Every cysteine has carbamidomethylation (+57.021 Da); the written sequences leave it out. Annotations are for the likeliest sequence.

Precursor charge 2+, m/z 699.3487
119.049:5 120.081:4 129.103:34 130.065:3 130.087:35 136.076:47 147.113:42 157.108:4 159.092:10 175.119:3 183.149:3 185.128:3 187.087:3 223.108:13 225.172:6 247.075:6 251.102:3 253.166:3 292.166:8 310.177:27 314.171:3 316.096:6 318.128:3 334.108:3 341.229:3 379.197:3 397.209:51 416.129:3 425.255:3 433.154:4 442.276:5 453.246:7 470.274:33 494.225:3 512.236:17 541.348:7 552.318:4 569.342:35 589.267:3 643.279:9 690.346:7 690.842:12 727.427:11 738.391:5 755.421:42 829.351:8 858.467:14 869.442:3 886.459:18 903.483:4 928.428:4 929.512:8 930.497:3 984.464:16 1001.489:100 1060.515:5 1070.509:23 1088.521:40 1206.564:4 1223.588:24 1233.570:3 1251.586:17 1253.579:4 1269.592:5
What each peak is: y1-H2O at 129.103, y1-NH3 at 130.087, Imm-Y at 136.076, y1 at 147.113, Imm-W at 159.092, internal LA at 185.128, internal SY-CO at 223.108, internal MD at 247.075, internal SY at 251.102, b2-NH3 at 253.166, y2-H2O at 292.166, y2 at 310.177, internal LAE at 314.171, internal MDS-H2O at 316.096, internal WM at 318.128, internal MDS at 334.108, b3 at 341.229, y3-H2O at 379.197, y3 at 397.209, internal WMD at 433.154, a4 at 442.276, b4-NH3 at 453.246, b4 at 470.274, y4-H2O at 494.225, y4 at 512.236, a5 at 541.348, b5-NH3 at 552.318, b5 at 569.342, y5 at 643.279, p-H2O++ at 690.346, p-NH3++ at 690.842, a6 at 727.427, b6-NH3 at 738.391, b6 at 755.421, y6 at 829.351, a7 at 858.467, b7-NH3 at 869.442, b7 at 886.459, y7 at 928.428, b8-NH3 at 984.464, b8 at 1001.489, b9-H2O at 1070.509, b9 at 1088.521, y10-H2O at 1223.588, b10-H2O at 1233.570, b10 at 1251.586
Putative peptide: RLAEVWMDSYK
Match confidence: 99%
Competing matches: n/a
Mods: none
Chemical formula: C63H96N16O18S
Mass error: +1.4 ppm
Bonds covered: 8 of 10
Species: Homo sapiens
Measured neutral mass: 1396.683 Da
Order not shown by the fragments: R1-A3

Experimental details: Material from Homo sapiens was analysed. Fragmentation was carried out by HCD.